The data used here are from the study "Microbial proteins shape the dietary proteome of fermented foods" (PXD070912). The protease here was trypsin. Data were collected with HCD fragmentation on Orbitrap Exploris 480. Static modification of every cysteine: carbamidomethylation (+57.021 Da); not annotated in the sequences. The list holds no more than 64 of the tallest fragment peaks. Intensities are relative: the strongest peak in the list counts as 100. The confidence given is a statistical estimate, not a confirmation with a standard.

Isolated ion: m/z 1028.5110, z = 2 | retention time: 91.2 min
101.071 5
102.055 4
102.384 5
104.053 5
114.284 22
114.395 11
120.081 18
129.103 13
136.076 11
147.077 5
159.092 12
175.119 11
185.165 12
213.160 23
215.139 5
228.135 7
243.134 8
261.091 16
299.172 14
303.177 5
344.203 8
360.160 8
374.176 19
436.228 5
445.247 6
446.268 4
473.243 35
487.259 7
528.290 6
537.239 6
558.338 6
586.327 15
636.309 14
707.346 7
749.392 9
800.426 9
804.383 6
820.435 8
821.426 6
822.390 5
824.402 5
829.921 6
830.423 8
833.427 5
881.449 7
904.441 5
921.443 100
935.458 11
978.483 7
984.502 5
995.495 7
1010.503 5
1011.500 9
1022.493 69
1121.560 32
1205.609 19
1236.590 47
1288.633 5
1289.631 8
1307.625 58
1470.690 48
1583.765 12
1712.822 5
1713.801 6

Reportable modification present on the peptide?
No, nothing to report.

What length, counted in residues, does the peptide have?
The peptide has 18 residues.

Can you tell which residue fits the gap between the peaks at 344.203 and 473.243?
The step is 129.040; glutamate (E) has residue mass 129.043 and matches it.

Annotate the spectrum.
175.119 y1 | 436.228 y3 | 636.309 y5 | 921.443 y8 | 1022.493 y9 | 1121.560 y10 | 1236.590 y11 | 1307.625 y12 | 1470.690 y13 | 1583.765 y14 | 1712.822 y15 | 213.160 b2 | 344.203 b3 | 473.243 b4 | 586.327 b5 | 749.392 b6 | 820.435 b7 | 935.458 b8 | 185.165 a2 | 445.247 a4 | 558.338 a5 | 215.139 int EL-CO | 243.134 int EL | 261.091 int ME | 360.160 int VME | 374.176 int MEL | 537.239 int MELY | 102.055 E immonium | 104.053 M immonium | 120.081 F immonium | 136.076 Y immonium

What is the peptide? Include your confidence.
#1 IVMELYADVTPSTAENFR, 99%

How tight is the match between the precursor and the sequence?
Computed m/z 1028.5064, giving +4.5 ppm error.